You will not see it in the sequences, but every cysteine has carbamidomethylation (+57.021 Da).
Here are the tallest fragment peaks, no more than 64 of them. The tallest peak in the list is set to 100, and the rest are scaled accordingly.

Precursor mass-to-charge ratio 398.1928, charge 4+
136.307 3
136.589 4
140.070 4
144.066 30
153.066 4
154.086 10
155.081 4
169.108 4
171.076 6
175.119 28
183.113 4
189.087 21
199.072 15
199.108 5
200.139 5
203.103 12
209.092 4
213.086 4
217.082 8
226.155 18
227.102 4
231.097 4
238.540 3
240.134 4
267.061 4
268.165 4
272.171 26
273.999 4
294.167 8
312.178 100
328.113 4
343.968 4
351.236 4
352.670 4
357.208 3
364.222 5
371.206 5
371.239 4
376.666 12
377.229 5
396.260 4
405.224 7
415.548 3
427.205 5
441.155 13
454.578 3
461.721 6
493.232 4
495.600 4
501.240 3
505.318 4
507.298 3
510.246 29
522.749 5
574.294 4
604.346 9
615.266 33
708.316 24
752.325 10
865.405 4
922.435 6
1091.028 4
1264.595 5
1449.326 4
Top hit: DTEPKPGLHGMDHR (0.99)
PTMs: none | Cleavages seen: 11 of 13 | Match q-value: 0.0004 | Protein: IQ motif and SEC7 domain-containing protein 1 (Iqsec1, Q8R0S2) | Protein positions: 276-289 | Observed mass: 1588.742 Da | Order taken from the database: D1-T2, G10-M11
Fragment matches:
- 155.08: internal-PG
- 175.12: y1
- 189.09: a2
- 199.07: b2-H2O
- 199.11: internal-EP-CO
- 203.10: internal-TE-CO
- 209.09: internal-EP-H2O
- 213.09: internal-TE-H2O
- 217.08: b2
- 226.16: internal-PK
- 227.10: internal-EP
- 231.10: internal-TE
- 268.17: internal-PGL
- 294.17: y2-H2O
- 312.18: y2
- 328.11: b3-H2O
- 376.67: y6²⁺
- 396.26: internal-KPGL
- 405.22: internal-PGLH
- 415.55: y11³⁺
- 427.21: y3
- 441.16: internal-HGMD
- 461.72: y8²⁺
- 501.24: y9-H2O²⁺
- 510.25: y9²⁺
- 574.29: y10²⁺
- 615.27: y5
- 708.32: b13²⁺
- 752.33: y6
- 865.41: y7
- 922.44: y8

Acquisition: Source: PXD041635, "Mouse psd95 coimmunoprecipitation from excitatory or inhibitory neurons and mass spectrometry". Sample organism: Mus musculus. The study identifies PSD95-associated proteins in excitatory versus inhibitory neurons of mouse brain. A Cre-dependent PSD95-GFP knock-in was expressed in CaMKII-positive excitatory or vGAT-positive inhibitory neurons, and PSD95 complexes were pulled down with a GFP nanobody for proteomic analysis. Recorded for this sample: genotype: PSD95-GFP knock-in, Cre in vGAT inhibitory neurons; neuron type: inhibitory; extract: GFP nanobody pull-down of PSD95 complexes. The enzyme used for digestion was trypsin. The instrument in this experiment was LTQ; ions were fragmented by HCD.